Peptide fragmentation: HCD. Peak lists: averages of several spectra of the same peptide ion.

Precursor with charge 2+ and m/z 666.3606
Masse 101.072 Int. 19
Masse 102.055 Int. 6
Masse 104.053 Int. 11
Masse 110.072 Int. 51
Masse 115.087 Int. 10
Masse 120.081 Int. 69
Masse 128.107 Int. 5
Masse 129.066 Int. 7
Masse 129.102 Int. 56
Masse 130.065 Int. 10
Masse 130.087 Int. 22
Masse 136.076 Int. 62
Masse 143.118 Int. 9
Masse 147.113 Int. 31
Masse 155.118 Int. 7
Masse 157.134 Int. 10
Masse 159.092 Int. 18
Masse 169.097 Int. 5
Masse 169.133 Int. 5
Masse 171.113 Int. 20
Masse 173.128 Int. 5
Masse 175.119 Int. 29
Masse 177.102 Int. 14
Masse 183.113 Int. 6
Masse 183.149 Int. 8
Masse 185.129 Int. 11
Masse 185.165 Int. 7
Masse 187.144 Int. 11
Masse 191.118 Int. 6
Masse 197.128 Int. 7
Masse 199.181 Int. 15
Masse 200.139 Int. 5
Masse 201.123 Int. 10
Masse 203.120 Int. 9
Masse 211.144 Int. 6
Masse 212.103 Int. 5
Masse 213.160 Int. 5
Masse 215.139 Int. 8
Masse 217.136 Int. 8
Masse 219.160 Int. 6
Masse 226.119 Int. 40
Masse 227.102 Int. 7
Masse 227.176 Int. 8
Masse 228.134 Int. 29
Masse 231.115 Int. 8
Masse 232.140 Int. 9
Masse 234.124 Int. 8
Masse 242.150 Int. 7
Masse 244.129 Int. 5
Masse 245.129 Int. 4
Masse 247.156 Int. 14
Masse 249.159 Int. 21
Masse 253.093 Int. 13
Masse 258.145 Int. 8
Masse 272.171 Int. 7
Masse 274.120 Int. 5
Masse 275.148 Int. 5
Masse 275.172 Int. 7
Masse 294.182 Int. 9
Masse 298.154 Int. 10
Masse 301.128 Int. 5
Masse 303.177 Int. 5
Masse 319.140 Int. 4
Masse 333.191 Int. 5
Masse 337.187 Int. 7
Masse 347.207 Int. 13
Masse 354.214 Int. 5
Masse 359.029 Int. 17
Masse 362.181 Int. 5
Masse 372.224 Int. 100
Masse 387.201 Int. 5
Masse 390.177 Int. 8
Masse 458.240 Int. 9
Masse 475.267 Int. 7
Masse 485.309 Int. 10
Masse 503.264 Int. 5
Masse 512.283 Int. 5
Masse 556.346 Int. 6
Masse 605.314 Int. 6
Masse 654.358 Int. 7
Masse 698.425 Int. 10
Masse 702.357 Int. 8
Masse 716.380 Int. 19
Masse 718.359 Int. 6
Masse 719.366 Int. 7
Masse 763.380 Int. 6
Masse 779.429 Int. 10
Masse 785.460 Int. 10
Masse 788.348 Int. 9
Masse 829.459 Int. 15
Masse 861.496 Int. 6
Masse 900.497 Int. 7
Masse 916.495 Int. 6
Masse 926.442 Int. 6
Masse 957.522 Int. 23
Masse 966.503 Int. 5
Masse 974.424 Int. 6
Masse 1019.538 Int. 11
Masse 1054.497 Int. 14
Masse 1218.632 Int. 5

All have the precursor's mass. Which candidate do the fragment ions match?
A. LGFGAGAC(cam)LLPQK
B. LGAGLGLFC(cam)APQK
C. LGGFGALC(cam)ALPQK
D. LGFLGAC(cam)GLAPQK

It's C: LGGFGALC(cam)ALPQK.

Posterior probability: 99%
Fragment ions: 101.072 immonium Q, 120.081 immonium F, 129.102 y1-18, 130.087 y1-17, 143.118 a2, 147.113 y1, 171.113 b2, 200.139 a3, 228.134 b3, 242.150 internal-GAL, 258.145 y2-17, 275.172 y2, 319.140 internal-GGFG, 354.214 y3-18, 372.224 y3, 458.240 internal-LC(cam)AL, 475.267 a6, 485.309 y4, 503.264 b6, 556.346 y5, 716.380 y6, 829.459 y7, 900.497 y8, 957.522 y9, 1218.632 y12